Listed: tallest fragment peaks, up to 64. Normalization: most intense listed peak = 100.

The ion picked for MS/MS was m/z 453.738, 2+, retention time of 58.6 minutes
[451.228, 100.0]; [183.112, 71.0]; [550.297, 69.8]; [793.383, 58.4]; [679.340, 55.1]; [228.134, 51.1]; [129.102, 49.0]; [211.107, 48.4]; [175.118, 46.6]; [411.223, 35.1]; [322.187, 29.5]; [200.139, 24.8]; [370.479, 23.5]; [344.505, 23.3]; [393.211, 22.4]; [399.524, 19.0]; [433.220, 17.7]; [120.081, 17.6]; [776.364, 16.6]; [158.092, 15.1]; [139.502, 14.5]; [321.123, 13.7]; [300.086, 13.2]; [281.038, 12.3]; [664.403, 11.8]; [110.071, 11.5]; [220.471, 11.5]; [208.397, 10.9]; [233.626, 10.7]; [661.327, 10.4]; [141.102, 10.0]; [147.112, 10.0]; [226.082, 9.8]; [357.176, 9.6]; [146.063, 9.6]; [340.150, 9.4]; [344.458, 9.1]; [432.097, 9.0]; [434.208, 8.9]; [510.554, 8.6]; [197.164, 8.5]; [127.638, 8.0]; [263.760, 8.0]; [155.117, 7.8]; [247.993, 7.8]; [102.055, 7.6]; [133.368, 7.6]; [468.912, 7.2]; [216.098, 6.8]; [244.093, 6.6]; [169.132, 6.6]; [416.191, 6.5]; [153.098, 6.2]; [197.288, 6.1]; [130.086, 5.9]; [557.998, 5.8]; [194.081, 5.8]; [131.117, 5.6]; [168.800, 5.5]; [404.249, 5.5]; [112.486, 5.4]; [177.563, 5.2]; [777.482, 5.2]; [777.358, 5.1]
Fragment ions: imm E (102.06), imm F (120.08), y1-NH3 (158.09), y1 (175.12), a2 (200.14), b2-NH3 (211.11), int. NE-CO (216.10), int. NE-H2O (226.08), b2 (228.13), int. NE (244.09), y2 (322.19), b3-NH3 (340.15), b3 (357.18), y3-H2O (433.22), y3 (451.23), y4 (550.30), y5-H2O (661.33), y5 (679.34), y6 (793.38)
Best match: LNEVEFR (0.99)
Elemental formula: C40H63N11O13; Monoisotopic mass: 905.4607 Da; Matched intensity: 51%; Backbone bonds with an ion: 6 of 6; Order not fixed by the main ion series: none

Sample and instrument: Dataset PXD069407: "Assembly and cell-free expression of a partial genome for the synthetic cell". Digested with trypsin. Acquisition instrument: Q Exactive.